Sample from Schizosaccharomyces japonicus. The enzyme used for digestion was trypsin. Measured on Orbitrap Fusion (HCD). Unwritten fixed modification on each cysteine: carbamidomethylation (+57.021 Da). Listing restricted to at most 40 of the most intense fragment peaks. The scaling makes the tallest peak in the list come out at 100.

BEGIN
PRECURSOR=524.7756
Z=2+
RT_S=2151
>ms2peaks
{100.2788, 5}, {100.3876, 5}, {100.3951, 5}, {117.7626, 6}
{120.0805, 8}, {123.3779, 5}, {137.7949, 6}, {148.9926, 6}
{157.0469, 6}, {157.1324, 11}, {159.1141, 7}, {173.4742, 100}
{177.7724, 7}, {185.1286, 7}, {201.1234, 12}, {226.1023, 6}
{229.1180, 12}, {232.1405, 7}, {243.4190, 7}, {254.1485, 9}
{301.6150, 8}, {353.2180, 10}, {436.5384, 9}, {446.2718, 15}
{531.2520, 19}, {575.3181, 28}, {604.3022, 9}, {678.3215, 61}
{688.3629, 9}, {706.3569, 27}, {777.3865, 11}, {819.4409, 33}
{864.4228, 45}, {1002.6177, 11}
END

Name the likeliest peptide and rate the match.
  ALSVFSPDGR - confident, 99%

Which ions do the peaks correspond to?
- 120.0805: immonium F
- 157.1324: a2
- 185.1286: b2
- 232.1405: y2
- 254.1485: b3-H2O
- 353.2180: b4-H2O
- 531.2520: y5
- 678.3215: y6
- 777.3865: y7
- 864.4228: y8

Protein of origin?
Proteasome subunit alpha type (pre6, B6K6H4), residues 7 to 16.

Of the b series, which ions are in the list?
b2.